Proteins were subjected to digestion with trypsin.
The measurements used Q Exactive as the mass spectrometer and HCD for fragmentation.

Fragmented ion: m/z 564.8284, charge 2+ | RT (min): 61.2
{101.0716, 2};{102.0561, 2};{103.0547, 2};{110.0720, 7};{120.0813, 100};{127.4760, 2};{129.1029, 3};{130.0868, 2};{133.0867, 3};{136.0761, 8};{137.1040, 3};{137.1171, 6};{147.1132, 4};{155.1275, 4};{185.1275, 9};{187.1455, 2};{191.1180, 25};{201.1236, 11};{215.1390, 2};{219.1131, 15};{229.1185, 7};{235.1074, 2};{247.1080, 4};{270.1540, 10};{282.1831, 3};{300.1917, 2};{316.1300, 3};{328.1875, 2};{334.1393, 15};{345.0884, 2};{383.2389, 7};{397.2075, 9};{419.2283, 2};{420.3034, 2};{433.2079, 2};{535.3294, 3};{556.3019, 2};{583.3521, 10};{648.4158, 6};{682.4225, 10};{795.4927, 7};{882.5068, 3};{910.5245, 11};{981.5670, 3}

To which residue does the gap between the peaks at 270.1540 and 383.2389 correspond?
Spacing 113.0849 -> leucine or isoleucine (L/I), residue mass 113.0841.

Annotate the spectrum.
ion	m/z
Imm-F	120.0813
a(2)	191.1180
b(2)	219.1131
b(3)	334.1393
internal SI	201.1236
y(8)	910.5245
y(5)	583.3521
y(6)	682.4225
y(2)	270.1540
y(3)	383.2389
internal DI	229.1185
y(7)	795.4927
y(1)-H2O	137.1171
y(1)	155.1275
y(9)	981.5670
internal IVS-H2O	282.1831
b(3)-H2O	316.1300
internal DIV	328.1875
prec-NH3^2+	556.3019
internal IVS	300.1917

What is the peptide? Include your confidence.
FADIVSILDK(+8.01)
Certainty: 90%

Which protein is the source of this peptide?
Ephrin type-A receptor 2 (EPHA2, P29317, Homo sapiens), residues 864 to 873.

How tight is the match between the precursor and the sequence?
Calc. m/z 564.8232, error +9.3 ppm.